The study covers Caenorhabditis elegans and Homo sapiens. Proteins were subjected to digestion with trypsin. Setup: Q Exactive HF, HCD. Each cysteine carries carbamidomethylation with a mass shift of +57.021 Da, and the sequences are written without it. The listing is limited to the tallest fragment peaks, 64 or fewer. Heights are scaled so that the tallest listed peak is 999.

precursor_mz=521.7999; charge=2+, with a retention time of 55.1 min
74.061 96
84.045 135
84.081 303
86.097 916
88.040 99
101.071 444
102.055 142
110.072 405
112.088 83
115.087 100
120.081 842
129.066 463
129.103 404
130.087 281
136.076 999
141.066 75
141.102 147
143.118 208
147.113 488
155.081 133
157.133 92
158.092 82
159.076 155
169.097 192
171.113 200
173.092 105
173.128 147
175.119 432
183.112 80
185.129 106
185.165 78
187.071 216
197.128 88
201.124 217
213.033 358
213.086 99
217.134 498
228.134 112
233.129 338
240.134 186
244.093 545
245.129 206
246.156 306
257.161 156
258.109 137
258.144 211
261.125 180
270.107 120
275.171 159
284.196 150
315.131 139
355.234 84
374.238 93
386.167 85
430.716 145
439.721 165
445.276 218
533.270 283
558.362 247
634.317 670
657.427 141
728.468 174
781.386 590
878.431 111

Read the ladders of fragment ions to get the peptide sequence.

The precursor ion (m/z 521.7999, charge 2+) has a neutral mass of 1041.585 Da.

y series | from C-terminus | start H2O + H+ (19.018):
y1 147.113: +128.095 = K
y2 275.171: +128.058 = Q
y3 374.238: +99.067 = V
y4 445.276: +71.038 = A
y5 558.362: +113.086 = L/I
y6 657.427: +99.065 = V
y7 728.468: +71.041 = A
From: last y ion; to: whole peptide (MH+); difference: 314.12 = possibly Q + W

For the b series, read from the N-terminus and start from a proton (1.007):
b? 129.066: +128.059 = possibly Q, or A + G
b? 244.093: +115.027 = D
b? 315.131: +71.038 = A
b? 386.167: +71.036 = A

Reading, N- to C-terminus: (128.059 Da)DAAVLAVQK (unresolved stretches are given as masses). L = Leu or Ile.

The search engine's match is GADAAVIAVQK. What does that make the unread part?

Gap 128.059 -> GA (128.059)
Total: 1041.582 Da calculated, 1041.585 Da from the precursor.

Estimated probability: 99%
Fragment annotation:
  147.113 y1 +K
  275.171 y2 +Q
  374.238 y3 +V
  445.276 y4 +A
  558.362 y5 +I
  657.427 y6 +V
  728.468 y7 +A
  129.066 b2 +GA
  244.093 b3 +D
  315.131 b4 +A
  386.167 b5 +A
  129.103 y1-18
  130.087 y1-17
  257.161 y2-18
  258.144 y2-17
  101.071 a2
  258.109 int. ADA
  284.196 int. AVI
  355.234 int. AAVI
  84.045 Imm-Q-17
  84.081 Imm-K-17
  86.097 Imm-L/I
  88.040 Imm-D